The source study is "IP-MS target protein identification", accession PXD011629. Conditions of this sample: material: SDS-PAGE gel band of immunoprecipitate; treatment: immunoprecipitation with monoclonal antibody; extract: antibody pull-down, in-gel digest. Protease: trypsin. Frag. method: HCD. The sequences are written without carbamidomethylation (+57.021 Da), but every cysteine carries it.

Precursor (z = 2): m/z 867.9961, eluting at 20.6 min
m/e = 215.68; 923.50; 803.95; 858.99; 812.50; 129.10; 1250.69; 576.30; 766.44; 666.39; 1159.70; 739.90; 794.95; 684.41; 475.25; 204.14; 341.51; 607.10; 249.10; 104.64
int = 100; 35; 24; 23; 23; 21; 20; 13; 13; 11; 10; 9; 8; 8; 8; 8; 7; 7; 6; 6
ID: KKEVAGAKPHITAAEGK
Assignment confidence: 0.99
Molecular formula: C76H131N23O23
Precursor mass error: -0.7 ppm
Bonds covered: 10 of 16
Ion assignments: 129.10 = y1-18; 204.14 = y2; 475.25 = y5; 576.30 = y6; 666.39 = b13^2; 684.41 = b7; 739.90 = y15^2; 766.44 = b15^2; 794.95 = b16^2; 803.95 = y16^2; 812.50 = b8; 858.99 = parent-18^2; 923.50 = y9; 1159.70 = b11; 1250.69 = y13